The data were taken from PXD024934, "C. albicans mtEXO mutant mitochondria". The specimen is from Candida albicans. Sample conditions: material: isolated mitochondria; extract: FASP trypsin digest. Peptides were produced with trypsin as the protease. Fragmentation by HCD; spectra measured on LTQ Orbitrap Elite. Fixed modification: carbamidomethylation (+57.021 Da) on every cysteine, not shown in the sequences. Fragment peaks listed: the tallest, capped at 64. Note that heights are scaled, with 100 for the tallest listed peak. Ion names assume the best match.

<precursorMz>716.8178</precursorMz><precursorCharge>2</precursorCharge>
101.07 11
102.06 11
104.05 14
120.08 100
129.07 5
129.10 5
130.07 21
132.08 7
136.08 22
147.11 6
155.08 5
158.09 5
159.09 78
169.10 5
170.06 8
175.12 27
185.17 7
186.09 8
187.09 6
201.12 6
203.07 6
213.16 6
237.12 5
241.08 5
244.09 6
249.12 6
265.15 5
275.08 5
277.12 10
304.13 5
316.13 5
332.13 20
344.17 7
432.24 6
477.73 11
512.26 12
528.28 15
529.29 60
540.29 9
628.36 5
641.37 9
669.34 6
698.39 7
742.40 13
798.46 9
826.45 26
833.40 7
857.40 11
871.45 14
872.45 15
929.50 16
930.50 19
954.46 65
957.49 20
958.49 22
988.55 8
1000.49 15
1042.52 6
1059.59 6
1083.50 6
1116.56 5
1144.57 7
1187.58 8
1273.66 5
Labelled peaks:
imm E: 102.06
imm M: 104.05
imm F: 120.08
y(1)-NH3: 158.09
y(1): 175.12
b(2): 203.07
b(3)-H2O: 332.13
y(8)++: 477.73
y(4): 540.29
y(5): 669.34
y(7): 857.40
y(8): 954.46
y(9): 1083.50
Ranking: {"DSFEPGMEFFAR": "99%"}
Modifications: none; Bond coverage: 7 of 11; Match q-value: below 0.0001; Protein match: Electron transfer flavoprotein-ubiquinone oxidoreductase (CAALFM_C501960CA, A0A1D8PNB3); Location: 230-241; Organism: Candida albicans; Measured neutral mass: 1431.621 Da; Residues whose order the peaks leave open: D1-S2, G6-M7, F9-A11